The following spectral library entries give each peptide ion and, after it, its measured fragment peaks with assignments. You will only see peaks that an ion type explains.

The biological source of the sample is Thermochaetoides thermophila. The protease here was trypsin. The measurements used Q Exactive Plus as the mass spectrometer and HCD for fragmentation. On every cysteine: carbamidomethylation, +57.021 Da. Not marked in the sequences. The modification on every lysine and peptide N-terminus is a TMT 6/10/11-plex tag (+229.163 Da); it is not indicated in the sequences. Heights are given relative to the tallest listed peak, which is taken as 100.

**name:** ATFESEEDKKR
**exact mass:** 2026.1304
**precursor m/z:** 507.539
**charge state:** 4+
m/z (Th)	rel_int	ion
120.081	27	imm(F)
175.119	32	y1
230.170	36	intact tag
297.216	81	y3+++
335.558	34	y4+++
378.572	51	y5+++
402.254	43	b2
450.597	100	y7+++
494.321	15	y4-NH3++
503.037	46	p-H2O++++
503.288	41	p-H2O++++ M+1
549.322	55	b3
558.842	21	y5-NH3++
576.316	40	y10+++
623.364	12	y6-NH3++
631.877	12	y6++
650.369	14	a4
666.880	31	y7-NH3++
675.392	40	y7++
678.365	67	b4
739.913	23	y8++
765.394	17	b5
813.449	23	y9++
863.972	22	y10++
894.439	26	b6
1138.508	28	b8
END
Estimated confidence: almost certain

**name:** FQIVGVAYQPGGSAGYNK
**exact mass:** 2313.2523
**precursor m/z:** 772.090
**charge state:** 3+
m/z (Th)	rel_int	ion
136.075	41	imm(Y)
207.112	10	int(AY-CO)
212.102	8	int(PGG)
230.169	19	intact tag
235.107	7	int(AY)
292.128	11	int(YQ)
299.134	6	int(PGGS)
376.274	19	y1
490.317	26	y2
505.296	16	b2
540.286	40	y9++
595.310	6	y10-H2O++
618.380	31	b3
653.383	16	y3
710.402	50	y4
717.448	29	b4
774.470	85	b5
781.439	21	y5
845.544	9	a6
868.475	10	y6
873.538	58	b6
925.494	20	y7
944.575	79	b7
982.514	20	y8
1061.556	6	y9-H2O
1079.563	100	y9
1107.638	24	b8
1190.596	6	y10-NH3
1235.695	19	b9
END
Estimated confidence: almost certain

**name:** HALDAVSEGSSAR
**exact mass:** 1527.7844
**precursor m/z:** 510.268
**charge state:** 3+
m/z (Th)	rel_int	ion
110.071	4	imm(H)
175.118	8	y1
189.086	5	int(SE-CO)
217.081	5	int(SE)
219.636	4	b2++
230.169	7	intact tag
246.155	2	y2
276.178	5	b3++
333.188	6	y3
333.691	85	b4++
367.228	13	b1
369.209	31	b5++
420.219	5	y4
438.265	23	b2
453.254	6	b7-H2O++
477.240	45	y5
551.349	8	b3
588.272	4	y6-H2O
606.283	23	y6
666.376	45	b4
675.303	7	y7-H2O
693.314	100	y7
709.419	4	a5
737.413	54	b5
792.384	11	y8
808.485	2	a6
836.482	7	b6
863.421	5	y9
905.500	3	b7-H2O
978.448	7	y10
END
Estimated confidence: almost certain

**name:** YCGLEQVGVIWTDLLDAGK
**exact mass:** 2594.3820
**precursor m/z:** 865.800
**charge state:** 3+
m/z (Th)	rel_int	ion
159.091	27	imm(W)
230.169	11	intact tag
258.108	6	int(EQ)
300.170	9	int(IW)
330.165	5	int(TDL)
376.275	18	y1
385.149	7	int(WTD-H2O)
403.160	15	int(WTD)
433.296	69	y2
504.333	65	y3
516.244	10	int(IWTD)
610.285	8	b3
619.360	100	y4
723.369	34	b4
732.444	54	y5
845.528	19	y6
852.411	33	b5
960.555	27	y7
980.469	67	b6
1061.602	36	y8
1079.537	34	b7
1136.558	64	b8
1207.631	10	a9
1235.626	74	b9
1247.680	27	y9
1348.709	46	b10
1360.760	9	y10
END
Estimated confidence: almost certain

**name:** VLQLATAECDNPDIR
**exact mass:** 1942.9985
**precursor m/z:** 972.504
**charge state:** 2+
m/z (Th)	rel_int	ion
175.118	15	y1
230.170	40	intact tag
271.176	6	y2-NH3
288.202	100	y2
301.242	21	a1
329.237	39	b1
414.326	4	a2
442.321	30	b2
483.253	6	y4-NH3
500.281	8	y4
542.384	6	a3
570.380	39	b3
597.297	5	y5-NH3
614.324	39	y5
655.469	5	a4
683.464	23	b4
754.501	25	b5
855.548	13	b6
889.383	7	y7
926.586	9	b7
963.498	5	p-H2O++
963.994	10	p-NH3++
1018.424	4	y8
1055.628	10	b8
1089.460	7	y9
1190.505	13	y10
1261.545	21	y11
1330.686	17	b10
1374.627	12	y12
1444.731	7	b11
1502.687	10	y13
1615.771	10	y14
1616.771	11	y14 M+1
1656.808	11	b13
END
Estimated confidence: almost certain